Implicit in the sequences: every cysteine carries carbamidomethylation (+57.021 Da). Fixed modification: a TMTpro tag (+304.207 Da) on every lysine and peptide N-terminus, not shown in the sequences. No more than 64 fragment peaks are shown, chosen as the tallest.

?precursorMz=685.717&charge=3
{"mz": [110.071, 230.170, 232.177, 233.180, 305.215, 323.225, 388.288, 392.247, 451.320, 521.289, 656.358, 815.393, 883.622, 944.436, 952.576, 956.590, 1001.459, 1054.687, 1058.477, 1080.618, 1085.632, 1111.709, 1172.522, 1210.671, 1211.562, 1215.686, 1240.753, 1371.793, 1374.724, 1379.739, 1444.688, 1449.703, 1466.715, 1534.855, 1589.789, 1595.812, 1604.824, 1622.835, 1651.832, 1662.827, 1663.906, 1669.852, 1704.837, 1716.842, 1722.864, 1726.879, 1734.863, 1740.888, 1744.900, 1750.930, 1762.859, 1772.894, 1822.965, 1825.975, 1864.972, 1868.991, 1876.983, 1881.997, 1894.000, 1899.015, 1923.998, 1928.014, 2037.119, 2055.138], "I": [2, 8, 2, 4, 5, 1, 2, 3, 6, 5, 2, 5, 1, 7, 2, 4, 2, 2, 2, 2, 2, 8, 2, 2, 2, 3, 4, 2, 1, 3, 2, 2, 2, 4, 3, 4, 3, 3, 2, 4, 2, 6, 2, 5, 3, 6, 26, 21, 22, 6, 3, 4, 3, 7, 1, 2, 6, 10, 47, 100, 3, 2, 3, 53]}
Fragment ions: {"451.320": "y1 +K", "883.622": "y2 +K", "1054.687": "y4 +GN", "1111.709": "y5 +G", "1240.753": "y6 +E", "1371.793": "y7 +M", "1534.855": "y8 +Y", "1663.906": "y9 +E", "392.247": "b1 +S", "521.289": "b2 +E", "815.393": "b4 +YM", "944.436": "b5 +E", "1001.459": "b6 +G", "1058.477": "b7 +G", "1172.522": "b8 +N", "1604.824": "b9 +K", "656.358": "a3", "2055.138": "parent", "305.215": "tag ion"}
Match: SEYMEGGNKK (90%)
Modified residues: only the fixed ones
Molecular formula: C71[13C]21H150N16[15N]6O27S
Monoisotopic mass: 2054.1288 Da
Bonds covered: 9 of 9
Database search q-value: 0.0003
Source protein: Aminopeptidase N (Anpep, P15684)
Residues: 196-205
Organism: Rattus norvegicus
Measured neutral mass: 2054.129 Da
Order not shown by the fragments: none

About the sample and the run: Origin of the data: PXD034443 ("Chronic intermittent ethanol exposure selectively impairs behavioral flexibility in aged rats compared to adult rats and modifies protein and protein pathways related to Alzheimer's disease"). The biological material was derived from Rattus norvegicus. Sample conditions: material: hippocampus; time: young adult (8 weeks old at start); tmt mix: ethanol gavage and water gavage rats; fraction: 4. Protein digestion was performed with trypsin. Tandem mass spectra were obtained on Q Exactive HF.